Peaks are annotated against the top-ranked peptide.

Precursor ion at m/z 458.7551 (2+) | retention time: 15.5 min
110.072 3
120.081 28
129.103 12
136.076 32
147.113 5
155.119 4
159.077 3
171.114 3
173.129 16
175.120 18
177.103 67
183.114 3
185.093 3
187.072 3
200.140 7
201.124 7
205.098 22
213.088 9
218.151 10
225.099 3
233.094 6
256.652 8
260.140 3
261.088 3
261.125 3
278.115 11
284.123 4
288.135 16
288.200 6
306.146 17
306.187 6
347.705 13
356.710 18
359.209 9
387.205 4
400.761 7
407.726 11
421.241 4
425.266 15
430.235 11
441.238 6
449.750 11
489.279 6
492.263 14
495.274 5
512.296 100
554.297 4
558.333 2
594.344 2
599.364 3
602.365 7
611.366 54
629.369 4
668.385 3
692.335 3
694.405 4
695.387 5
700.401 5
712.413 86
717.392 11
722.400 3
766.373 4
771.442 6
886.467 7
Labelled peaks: 110.072 -> immonium H, 120.081 -> immonium F, 173.129 -> int(TV-CO), 175.120 -> y1, 177.103 -> a2, 183.114 -> int(TV-H2O), 201.124 -> int(TV), 205.098 -> b2, 225.099 -> int(SH), 256.652 -> y4++, 288.135 -> b3-H2O, 306.146 -> b3, 306.187 -> y5++, 347.705 -> y6-H2O++, 356.710 -> y6++, 387.205 -> b4-H2O, 421.241 -> y7-H2O++, 425.266 -> y3, 449.750 -> precursor-H2O++, 495.274 -> y4-NH3, 512.296 -> y4, 594.344 -> y5-NH3, 611.366 -> y5, 694.405 -> y6-H2O, 695.387 -> y6-NH3, 712.413 -> y6
Assignment: GFTVSHLR
Reliability: 0.99
Not ruled out: n/a
Precursor error: +3.3 ppm
Intensity explained: 68%
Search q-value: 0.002
Taxon: Nitratidesulfovibrio vulgaris
Observed mass: 915.496 Da
Stretches of unproven order: G1-F2, H6-L7

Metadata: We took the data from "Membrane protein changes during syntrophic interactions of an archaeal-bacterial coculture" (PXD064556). Species listed for the study: Nitratidesulfovibrio vulgaris str. Hildenborough and Methanococcus maripaludis S2. Sample conditions: material: whole cells; medium: CCMA medium, anaerobic, 37 °C; time: stationary phase. The protein sample was treated with trypsin for digestion. The spectra come from Orbitrap Exploris 480, and fragmentation was by HCD.